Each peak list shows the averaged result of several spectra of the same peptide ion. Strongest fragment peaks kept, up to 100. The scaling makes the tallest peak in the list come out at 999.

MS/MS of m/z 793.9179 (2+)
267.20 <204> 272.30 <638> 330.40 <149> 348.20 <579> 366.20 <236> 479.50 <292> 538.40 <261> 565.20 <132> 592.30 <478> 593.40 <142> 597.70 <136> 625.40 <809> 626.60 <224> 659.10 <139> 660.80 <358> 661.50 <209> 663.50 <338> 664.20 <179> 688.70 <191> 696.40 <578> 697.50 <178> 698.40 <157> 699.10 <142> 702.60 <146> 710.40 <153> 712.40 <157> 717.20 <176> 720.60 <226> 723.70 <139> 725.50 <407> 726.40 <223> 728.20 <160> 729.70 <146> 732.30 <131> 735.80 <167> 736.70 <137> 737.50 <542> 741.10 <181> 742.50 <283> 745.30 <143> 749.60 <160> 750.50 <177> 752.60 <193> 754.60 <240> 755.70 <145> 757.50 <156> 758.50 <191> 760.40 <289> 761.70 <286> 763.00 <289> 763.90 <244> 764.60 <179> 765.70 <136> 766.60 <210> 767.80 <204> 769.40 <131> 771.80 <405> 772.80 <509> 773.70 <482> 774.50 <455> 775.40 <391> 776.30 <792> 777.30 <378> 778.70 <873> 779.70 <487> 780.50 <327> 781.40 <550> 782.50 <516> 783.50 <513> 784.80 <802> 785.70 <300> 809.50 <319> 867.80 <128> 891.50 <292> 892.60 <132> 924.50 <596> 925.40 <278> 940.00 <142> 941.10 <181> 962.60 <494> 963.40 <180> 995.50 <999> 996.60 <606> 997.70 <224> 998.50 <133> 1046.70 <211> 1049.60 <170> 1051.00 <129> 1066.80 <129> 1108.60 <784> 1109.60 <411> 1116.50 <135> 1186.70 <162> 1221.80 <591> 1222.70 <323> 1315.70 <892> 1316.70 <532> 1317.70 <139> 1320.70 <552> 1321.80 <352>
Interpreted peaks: 267.20 is b2, 272.30 is y2, 348.20 is b3-H2O, 366.20 is b3, 538.40 is y4, 592.30 is b5, 593.40 is b5 13C, 625.40 is y5, 626.60 is y5 13C, 663.50 is b6, 696.40 is y6, 697.50 is y6 13C, 725.50 is y13^2+, 750.50 is a7, 760.40 is b7-H2O, 784.80 is precursor-H2O^2+, 809.50 is y7, 891.50 is b8, 892.60 is b8 13C, 924.50 is y8, 925.40 is y8 13C, 962.60 is b9, 963.40 is b9 13C, 995.50 is y9, 996.60 is y9 13C, 1049.60 is b10, 1108.60 is y10, 1109.60 is y10 13C, 1186.70 is b11, 1221.80 is y11, 1222.70 is y11 13C, 1315.70 is b12, 1316.70 is b12 13C, 1320.70 is y12, 1321.80 is y12 13C
Sequence: HEVILADIASHEPR
ID confidence: secure
Modified residues: none; Formula: C69H111N21O22; Theoretical neutral mass: 1585.8213 Da; Matched intensity: 48%; Order not shown by the fragments: P13-R14

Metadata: Sampled organism(s): Rattus norvegicus. Spectra were acquired by CID fragmentation. Expect fragment mass errors of up to 0.5 m/z.